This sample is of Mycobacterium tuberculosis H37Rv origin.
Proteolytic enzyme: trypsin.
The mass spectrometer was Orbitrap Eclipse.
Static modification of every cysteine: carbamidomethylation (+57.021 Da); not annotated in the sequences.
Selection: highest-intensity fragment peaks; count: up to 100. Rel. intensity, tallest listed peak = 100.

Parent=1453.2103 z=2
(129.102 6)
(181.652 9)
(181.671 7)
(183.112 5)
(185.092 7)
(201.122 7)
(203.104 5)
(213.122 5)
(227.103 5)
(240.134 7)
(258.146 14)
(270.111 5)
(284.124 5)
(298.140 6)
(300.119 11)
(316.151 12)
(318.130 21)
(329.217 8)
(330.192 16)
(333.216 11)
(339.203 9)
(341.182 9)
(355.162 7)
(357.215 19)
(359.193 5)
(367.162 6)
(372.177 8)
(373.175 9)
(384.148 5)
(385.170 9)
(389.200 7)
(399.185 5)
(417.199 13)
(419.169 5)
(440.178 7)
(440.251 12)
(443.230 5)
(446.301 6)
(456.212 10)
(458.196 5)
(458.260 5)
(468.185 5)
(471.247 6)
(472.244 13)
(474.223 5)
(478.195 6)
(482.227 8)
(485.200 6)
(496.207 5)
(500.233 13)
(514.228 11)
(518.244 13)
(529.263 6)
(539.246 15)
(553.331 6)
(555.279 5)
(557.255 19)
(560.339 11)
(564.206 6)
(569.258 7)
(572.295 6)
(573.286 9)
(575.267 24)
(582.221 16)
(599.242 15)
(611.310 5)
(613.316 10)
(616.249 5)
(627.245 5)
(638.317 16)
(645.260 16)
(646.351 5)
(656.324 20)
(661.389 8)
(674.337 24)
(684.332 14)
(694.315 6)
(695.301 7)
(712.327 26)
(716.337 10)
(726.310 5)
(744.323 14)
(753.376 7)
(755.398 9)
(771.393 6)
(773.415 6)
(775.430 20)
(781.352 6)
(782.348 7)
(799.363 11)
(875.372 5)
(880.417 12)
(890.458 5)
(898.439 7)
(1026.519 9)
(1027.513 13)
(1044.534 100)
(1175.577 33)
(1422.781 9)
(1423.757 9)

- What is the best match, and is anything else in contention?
  TTDVTGVVTLPEGTEMVMPGDNTNISVK
Chance of being right: 0.99

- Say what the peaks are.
  1044.534 y10
1175.577 y11
575.267 b6
674.337 b7
318.130 b3
775.430 y7
656.324 b7-H2O
557.255 b6-H2O
357.215 VTGV internal
645.260 PEGTEM internal
599.242 PGDNTN internal
258.146 VTG internal
1027.513 y10-NH3
500.233 b5-H2O
417.199 b4
518.244 b5
316.151 TDV internal
300.119 b3-H2O
560.339 y5
333.216 y3
1026.519 y10-H2O
755.398 b8-H2O
373.175 DVTG internal
385.170 PEGT internal
661.389 y6
185.092 b2-H2O
240.134 VTG-H2O internal
389.200 a4
298.140 TDV-H2O internal
773.415 b8
485.200 PGDNT internal
129.102 y1-H2O
446.301 y4
270.111 PGD internal
284.124 PEG internal
399.185 b4-H2O
890.458 y8
203.104 b2